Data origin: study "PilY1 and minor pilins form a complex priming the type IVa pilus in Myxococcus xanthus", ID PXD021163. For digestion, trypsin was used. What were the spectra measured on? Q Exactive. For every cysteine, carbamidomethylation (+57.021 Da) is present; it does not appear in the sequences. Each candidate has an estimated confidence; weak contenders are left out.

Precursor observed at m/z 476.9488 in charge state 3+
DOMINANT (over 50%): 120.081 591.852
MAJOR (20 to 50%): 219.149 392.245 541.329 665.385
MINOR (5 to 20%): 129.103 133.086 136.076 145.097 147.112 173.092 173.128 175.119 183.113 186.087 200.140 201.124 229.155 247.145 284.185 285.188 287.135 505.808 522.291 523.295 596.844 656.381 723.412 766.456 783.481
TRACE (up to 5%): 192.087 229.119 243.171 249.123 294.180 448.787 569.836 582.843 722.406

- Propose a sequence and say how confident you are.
    VFTANIPELLRR 99%

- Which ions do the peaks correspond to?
  120.081 Imm-F; 145.097 int TA-CO; 173.092 int TA; 175.119 y1; 186.087 int AN; 219.149 a2; 247.145 b2; 249.123 int FT; 287.135 int TAN; 392.245 y6++; 448.787 y7++; 505.808 y8++; 541.329 y9++; 582.843 y10-H2O++; 591.852 y10++; 656.381 y11-H2O++; 665.385 y11++; 766.456 y6-NH3; 783.481 y6

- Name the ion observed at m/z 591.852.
  m/z 591.852 is identified as y10++, representing the last 10 residues (TANIPELLRR), charge 2+.

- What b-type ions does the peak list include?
  b2.

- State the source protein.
  Uncharacterized protein (MXAN_5685, Q1D0K0), residues 158 to 169.